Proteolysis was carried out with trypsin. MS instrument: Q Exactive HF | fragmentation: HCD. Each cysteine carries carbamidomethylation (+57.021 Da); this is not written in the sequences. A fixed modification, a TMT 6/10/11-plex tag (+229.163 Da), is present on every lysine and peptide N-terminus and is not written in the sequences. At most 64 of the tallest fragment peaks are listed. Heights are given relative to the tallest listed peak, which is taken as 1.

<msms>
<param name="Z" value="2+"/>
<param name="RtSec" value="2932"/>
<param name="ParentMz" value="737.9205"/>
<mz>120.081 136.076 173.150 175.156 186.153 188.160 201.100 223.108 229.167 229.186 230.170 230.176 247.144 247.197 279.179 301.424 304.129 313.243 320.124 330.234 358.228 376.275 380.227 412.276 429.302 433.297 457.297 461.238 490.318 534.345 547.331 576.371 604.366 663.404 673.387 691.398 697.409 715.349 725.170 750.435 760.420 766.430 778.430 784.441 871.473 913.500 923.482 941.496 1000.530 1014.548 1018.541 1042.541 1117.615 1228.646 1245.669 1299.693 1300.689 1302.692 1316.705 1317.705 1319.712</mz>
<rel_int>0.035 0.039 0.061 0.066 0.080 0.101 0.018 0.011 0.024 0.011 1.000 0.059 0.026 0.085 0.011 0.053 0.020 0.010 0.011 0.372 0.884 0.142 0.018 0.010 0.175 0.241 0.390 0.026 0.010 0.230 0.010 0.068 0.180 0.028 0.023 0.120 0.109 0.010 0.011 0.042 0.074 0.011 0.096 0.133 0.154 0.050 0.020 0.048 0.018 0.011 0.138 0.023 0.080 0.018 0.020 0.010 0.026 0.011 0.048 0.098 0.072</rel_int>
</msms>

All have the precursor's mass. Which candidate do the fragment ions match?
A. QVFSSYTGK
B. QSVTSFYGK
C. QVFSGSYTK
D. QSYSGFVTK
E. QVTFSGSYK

It's A: QVFSSYTGK. Matched b and y ions stand at 15 for A, 5 for B, 9 for C, 3 for D and 5 for E.

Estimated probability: 99%
Peak annotations: 120.081 is imm(F); 136.076 is imm(Y); 230.170 is whole tag; 247.144 is internal VF; 330.234 is a1; 358.228 is b1; 376.275 is y1; 429.302 is a2; 433.297 is y2; 457.297 is b2; 534.345 is y3; 576.371 is a3; 604.366 is b3; 663.404 is a4; 673.387 is b4-H2O; 691.398 is b4; 697.409 is y4; 750.435 is a5; 760.420 is b5-H2O; 766.430 is y5-H2O; 778.430 is b5; 784.441 is y5; 871.473 is y6; 913.500 is a6; 923.482 is b6-H2O; 941.496 is b6; 1000.530 is y7-H2O; 1014.548 is a7; 1018.541 is y7; 1042.541 is b7; 1117.615 is y8